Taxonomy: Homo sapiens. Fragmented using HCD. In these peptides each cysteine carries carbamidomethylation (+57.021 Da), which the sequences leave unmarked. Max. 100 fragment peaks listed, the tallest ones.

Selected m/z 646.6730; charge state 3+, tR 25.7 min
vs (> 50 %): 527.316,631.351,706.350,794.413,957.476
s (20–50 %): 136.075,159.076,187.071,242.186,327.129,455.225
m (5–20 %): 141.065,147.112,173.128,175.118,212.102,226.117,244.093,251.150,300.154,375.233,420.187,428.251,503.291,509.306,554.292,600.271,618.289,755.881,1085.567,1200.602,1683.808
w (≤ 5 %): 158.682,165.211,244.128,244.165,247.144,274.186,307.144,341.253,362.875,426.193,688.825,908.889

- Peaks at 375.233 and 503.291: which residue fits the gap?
  Between the peaks lies a gap of 128.058, matching glutamine (Q), for which the residue mass is 128.059.

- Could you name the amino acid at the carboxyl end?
  Arginine (R).

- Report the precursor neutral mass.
  Subtract 1.00728 from the m/z and multiply the result by 3: 1936.997 Da.

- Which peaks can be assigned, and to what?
  y7 = 794.413, y6 = 631.351, y8 = 957.476, y12^2 = 706.350, b5 = 527.316, immonium Y = 136.075, int(KYY) = 455.225, b2 = 187.071, int(PND) = 327.129, int(LK) = 242.186, a2 = 159.076, y1 = 175.118, int(YGAQ) = 420.187, y10 = 1200.602, int(PNDKY) = 618.289, y13^2 = 755.881, b3 = 300.154, b5-H2O = 509.306, int(PN) = 212.102, b4 = 428.251, y4 = 503.291, y9 = 1085.567, y3 = 375.233, int(DK) = 244.128, int(LKV) = 341.253, y2 = 274.186

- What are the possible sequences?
  GELKVPNDKYYGAQTVR (0.99)